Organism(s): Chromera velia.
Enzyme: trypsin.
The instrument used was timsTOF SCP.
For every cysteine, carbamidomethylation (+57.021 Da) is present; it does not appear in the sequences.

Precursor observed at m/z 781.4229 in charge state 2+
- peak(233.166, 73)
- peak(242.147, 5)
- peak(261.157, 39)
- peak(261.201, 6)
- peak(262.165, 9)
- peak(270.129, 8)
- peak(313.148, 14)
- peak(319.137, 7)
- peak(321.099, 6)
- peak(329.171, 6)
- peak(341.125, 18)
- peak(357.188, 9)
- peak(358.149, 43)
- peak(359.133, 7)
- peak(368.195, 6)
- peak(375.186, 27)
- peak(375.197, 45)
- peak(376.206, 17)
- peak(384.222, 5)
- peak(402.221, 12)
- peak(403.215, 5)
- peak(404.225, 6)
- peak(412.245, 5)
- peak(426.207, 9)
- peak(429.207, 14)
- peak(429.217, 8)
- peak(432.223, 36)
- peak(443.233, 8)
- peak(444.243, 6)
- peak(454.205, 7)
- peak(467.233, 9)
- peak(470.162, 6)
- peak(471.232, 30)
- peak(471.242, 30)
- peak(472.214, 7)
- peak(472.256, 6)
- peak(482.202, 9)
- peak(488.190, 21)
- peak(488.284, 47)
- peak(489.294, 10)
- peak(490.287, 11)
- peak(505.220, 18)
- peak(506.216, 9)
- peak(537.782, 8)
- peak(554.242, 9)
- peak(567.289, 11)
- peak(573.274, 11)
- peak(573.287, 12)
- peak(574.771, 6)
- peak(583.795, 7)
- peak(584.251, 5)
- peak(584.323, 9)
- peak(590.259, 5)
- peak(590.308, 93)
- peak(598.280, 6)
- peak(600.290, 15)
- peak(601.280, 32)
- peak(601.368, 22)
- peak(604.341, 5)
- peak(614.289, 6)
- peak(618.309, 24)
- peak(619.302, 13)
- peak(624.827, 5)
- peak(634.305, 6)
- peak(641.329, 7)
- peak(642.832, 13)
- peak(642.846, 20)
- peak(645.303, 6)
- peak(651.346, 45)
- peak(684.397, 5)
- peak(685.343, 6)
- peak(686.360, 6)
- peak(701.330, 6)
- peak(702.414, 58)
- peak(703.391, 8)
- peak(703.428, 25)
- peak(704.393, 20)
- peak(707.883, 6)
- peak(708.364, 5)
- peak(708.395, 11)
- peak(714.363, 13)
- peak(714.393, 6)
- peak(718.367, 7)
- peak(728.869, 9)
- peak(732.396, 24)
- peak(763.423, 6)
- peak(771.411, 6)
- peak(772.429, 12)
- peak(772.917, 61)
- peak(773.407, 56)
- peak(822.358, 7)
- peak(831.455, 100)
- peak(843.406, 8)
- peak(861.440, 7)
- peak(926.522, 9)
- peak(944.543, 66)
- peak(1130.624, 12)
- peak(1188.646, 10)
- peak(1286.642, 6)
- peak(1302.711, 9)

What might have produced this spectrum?
FLNGWLETINNLK (0.99)

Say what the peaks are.
y4 at 488.284, y5 at 601.368, y6 at 702.414, y7 at 831.455, y8 at 944.543, y9 at 1130.624, y11^2+ at 651.346, y12^2+ at 707.883, b2 at 261.157, b3 at 375.197, b4 at 432.223, b5 at 618.309, y6-H2O at 684.397, y8-H2O at 926.522, y11-NH3^2+ at 642.832, b3-H2O at 357.188, b5-H2O at 600.290, b5-NH3 at 601.280, b6-NH3 at 714.363, b7-NH3 at 843.406, a2 at 233.166, a5 at 590.308, p-H2O^2+ at 772.429, p-NH3^2+ at 772.917, internal NGW at 358.149, internal WLE at 429.217, internal LNGW at 471.232

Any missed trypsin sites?
No.

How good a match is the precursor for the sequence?
A theoretical m/z of 781.4223 puts the error at +0.8 ppm.